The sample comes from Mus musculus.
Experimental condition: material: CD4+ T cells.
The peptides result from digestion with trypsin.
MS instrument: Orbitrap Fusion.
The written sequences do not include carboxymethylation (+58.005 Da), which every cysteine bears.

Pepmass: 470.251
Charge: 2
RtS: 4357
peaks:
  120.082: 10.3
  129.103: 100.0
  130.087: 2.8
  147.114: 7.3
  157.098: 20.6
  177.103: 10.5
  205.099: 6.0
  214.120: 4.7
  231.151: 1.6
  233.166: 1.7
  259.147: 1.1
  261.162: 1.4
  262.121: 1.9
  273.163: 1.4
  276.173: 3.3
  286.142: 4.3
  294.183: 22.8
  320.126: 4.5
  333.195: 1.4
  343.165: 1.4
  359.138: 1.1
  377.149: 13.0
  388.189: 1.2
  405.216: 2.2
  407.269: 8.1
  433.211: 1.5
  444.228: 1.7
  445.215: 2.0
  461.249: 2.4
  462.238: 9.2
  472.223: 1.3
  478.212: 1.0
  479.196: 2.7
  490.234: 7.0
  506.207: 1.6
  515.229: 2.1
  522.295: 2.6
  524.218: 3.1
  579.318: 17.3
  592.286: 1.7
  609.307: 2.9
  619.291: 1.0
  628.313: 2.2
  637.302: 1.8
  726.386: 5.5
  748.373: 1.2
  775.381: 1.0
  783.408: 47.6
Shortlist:
#1 GVGFGDIFK | 99%
Intensity explained: 86%
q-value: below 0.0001
Protein match: SH3 domain-containing kinase-binding protein 1 (Sh3kbp1, Q8R550)
Residues: 256-264
Order taken from the database: G1-V2
Fragment assignments:
120.082: imm. F
129.103: a2
130.087: y1-17
147.114: y1
157.098: b2
177.103: int GF-28
205.099: int GF
214.120: b3
233.166: int IF-28
261.162: int IF
262.121: int GFG
276.173: y2-18
286.142: int GDI
294.183: y2
320.126: int FGD
377.149: int GFGD
407.269: y3
433.211: int FGDI
461.249: precursor-18(2+)
515.229: b6-18
522.295: y4
579.318: y5
628.313: b7-18
726.386: y6
775.381: b8-18
783.408: y7